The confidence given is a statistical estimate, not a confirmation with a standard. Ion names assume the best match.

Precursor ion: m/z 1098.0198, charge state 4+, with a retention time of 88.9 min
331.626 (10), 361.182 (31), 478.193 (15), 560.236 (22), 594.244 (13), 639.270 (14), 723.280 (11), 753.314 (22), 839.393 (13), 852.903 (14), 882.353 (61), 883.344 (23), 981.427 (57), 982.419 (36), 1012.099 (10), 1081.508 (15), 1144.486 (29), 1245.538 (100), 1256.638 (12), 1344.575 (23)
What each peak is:
361.18 → y3 +GER
639.27 → y5 +YD
753.31 → y6 +N
882.35 → y7 +E
981.43 → y8 +V
1144.49 → y9 +Y
1245.54 → y10 +T
478.19 → b4
839.39 → b7 +VYV
1081.51 → b9 +LE
560.24 → b5-NH3
Best hit: QEGYVYVLEFYGTNTLEVIHVSENM(ox)LVTYVENYDGER (90%)
Modifications: oxidation on M25 | Molecular formula: C197H290N46O66S | Monoisotopic mass: 4388.0471 Da | Mass error: +0.7 ppm | Bond coverage: 10 of 36 | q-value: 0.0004 | Order taken from the database: Q1-Y4, V5-V7, L8-E9, F10-V27, Y33-D34, G35-R37

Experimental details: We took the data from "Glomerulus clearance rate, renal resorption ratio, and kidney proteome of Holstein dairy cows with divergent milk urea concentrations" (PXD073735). Sample organism: Bos taurus. Sample conditions: strain: German Holstein; material: kidney cortex and medulla; medium: total mixed ration, 15% crude protein. Digest: trypsin. MS used: Q Exactive HF.